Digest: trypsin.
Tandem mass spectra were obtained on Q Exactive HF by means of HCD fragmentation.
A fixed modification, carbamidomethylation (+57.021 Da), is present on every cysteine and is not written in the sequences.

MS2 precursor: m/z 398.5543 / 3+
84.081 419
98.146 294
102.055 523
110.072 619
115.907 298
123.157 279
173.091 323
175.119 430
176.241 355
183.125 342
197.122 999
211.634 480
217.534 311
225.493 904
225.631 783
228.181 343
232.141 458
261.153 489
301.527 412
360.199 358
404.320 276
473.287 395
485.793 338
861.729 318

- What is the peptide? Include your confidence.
    RVHGAAELQGR (99%)

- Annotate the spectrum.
  y1 175.119; y2 232.141; y3 360.199; y4 473.287; b3²⁺ 197.122; b4²⁺ 225.631; b5²⁺ 261.153; a2 228.181; imm E 102.055; imm H 110.072

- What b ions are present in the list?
  b3, b4 and b5.